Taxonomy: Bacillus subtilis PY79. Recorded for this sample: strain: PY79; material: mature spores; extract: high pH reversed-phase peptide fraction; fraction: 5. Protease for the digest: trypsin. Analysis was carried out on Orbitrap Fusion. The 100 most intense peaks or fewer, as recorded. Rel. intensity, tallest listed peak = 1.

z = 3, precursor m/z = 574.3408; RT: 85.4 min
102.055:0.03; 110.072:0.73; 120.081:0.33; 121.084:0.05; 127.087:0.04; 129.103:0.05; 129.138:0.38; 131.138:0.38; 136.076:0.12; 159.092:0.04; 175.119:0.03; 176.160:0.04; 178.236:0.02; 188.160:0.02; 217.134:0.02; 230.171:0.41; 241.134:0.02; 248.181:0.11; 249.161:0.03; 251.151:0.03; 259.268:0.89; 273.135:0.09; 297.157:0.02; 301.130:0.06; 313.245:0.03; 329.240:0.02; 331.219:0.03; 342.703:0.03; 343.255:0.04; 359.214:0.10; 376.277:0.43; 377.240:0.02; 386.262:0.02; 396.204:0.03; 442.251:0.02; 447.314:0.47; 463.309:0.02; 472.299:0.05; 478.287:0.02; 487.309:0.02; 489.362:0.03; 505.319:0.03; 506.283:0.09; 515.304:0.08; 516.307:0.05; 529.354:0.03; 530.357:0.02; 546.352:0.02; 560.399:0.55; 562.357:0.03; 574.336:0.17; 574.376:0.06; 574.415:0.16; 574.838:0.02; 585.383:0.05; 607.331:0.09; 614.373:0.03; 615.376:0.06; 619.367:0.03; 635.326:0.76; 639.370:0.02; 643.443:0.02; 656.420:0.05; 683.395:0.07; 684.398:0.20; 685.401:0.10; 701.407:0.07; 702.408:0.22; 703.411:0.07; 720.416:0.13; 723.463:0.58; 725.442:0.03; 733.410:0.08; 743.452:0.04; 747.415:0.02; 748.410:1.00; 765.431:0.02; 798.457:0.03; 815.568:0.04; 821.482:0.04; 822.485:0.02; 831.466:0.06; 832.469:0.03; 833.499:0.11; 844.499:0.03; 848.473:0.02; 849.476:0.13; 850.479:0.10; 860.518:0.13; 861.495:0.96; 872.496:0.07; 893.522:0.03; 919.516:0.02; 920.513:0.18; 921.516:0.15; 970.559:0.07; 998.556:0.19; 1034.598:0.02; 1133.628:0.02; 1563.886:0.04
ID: (+229.16)-EFELLHYLAK(+229.16)
Estimated confidence: very strong
Modifications: a TMT 6/10/11-plex tag on the N-terminus and a TMT 6/10/11-plex tag on K10
Mass error: +2.3 ppm
Matched intensity: 65%
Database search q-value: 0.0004
From protein: Transcriptional regulatory protein WalR (walR, P37478)
Residues: 162-171
Species: Bacillus subtilis
Precursor neutral mass: 1720.001 Da
Order not fixed by the main ion series: none
Fragment annotation: 376.277 y1, 447.314 y2, 560.399 y3, 723.463 y4, 860.518 y5, 487.309 y6 2+, 359.214 b1, 506.283 b2, 635.326 b3, 748.410 b4, 861.495 b5, 998.556 b6, 331.219 a1, 478.287 a2, 607.331 a3, 720.416 a4, 833.499 a5, 970.559 a6, 251.151 internal-LH, 273.135 internal-HY-CO, 301.130 internal-HY, 102.055 Imm-E, 110.072 Imm-H, 120.081 Imm-F, 136.076 Imm-Y, 230.171 whole tag, 129.138 tag reporter, 131.138 tag reporter, 121.084 Imm-F iso1